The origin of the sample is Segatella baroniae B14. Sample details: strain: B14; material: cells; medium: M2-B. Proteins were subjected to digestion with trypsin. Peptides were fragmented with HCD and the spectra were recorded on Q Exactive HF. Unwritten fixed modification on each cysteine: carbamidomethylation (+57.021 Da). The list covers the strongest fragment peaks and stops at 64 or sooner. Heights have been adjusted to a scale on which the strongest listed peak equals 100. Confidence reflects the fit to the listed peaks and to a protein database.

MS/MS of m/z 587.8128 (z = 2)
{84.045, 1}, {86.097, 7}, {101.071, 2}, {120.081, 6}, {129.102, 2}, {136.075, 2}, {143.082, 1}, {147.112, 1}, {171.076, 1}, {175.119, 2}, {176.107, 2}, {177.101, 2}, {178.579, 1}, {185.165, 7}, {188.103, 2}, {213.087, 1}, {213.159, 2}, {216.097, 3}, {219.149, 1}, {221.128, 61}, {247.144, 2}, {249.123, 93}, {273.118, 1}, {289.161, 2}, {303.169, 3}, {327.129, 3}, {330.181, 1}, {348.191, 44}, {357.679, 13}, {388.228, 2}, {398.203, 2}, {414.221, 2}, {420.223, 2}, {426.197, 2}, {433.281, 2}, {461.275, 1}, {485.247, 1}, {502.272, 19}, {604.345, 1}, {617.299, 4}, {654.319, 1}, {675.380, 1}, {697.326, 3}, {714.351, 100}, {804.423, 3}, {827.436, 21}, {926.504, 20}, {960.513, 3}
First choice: TFVIPDNVGGR (99%)
Modifications: none
Elemental formula: C52H83N15O16
Precursor mass error: -2.7 ppm
Share of listed intensity explained: 91%
Bonds covered: 8 of 10
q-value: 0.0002
From protein: Glucose-6-phosphate isomerase (pgi, D8DW79)
Species: Segatella baroniae
Order not shown by the fragments: T1-F2
Marked peaks:
86.097	imm. L/I
120.081	imm. F
175.119	y1
185.165	int(VI-CO)
213.087	int(PD)
213.159	int(VI)
219.149	int(FV-CO)
221.128	a2
247.144	int(FV)
249.123	b2
289.161	y3
327.129	int(PDN)
330.181	b3-H2O
348.191	b3
357.679	y7²⁺
388.228	y4
414.221	y8²⁺
426.197	int(PDNV)
433.281	a4
461.275	b4
485.247	y5-NH3
502.272	y5
617.299	y6
697.326	y7-NH3
714.351	y7
827.436	y8
926.504	y9
Probable co-eluting peptide: NTGVEAAISWK, 2+, precursor 588.31. Ions: y1 147.112, b2 216.097, b3 273.118, y3 420.223, y5 604.345, y6 675.380, y7 804.423, y9 960.513